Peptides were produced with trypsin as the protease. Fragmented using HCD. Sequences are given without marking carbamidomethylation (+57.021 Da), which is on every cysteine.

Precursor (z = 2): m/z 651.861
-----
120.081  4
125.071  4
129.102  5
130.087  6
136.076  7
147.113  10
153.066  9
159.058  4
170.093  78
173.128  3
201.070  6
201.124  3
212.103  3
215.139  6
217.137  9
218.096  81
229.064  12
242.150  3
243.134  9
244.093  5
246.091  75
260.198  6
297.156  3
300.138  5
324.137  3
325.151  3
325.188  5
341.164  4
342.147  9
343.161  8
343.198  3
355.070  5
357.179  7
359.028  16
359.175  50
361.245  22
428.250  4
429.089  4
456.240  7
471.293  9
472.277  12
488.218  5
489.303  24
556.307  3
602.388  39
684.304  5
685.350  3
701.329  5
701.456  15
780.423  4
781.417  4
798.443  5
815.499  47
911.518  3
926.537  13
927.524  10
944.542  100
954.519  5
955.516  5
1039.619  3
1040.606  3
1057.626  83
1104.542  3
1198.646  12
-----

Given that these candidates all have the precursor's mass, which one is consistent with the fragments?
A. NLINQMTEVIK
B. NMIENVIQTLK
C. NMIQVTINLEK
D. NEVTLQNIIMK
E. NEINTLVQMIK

NMIENVIQTLK (B).

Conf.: firm
Annotation:
ion	m/z
y1+	147.11
y2+	260.20
y3+	361.25
y4+	489.30
y5+	602.39
y6+	701.46
y7+	815.50
y8+	944.54
y9+	1057.63
b2+	246.09
b3+	359.18
b4+	488.22
b6+	701.33
y1-H2O+	129.10
y1-NH3+	130.09
y4-H2O+	471.29
y4-NH3+	472.28
y8-H2O+	926.54
y9-H2O+	1039.62
y9-NH3+	1040.61
b2-NH3+	229.06
b3-H2O+	341.16
b3-NH3+	342.15
b6-NH3+	684.30
a2+	218.10
int TL	215.14
int IQ	242.15
int IE	243.13
int EN	244.09
int ENV-H2O	325.15
int IQT-H2O	325.19
int ENV	343.16
int IQT	343.20
int IEN	357.18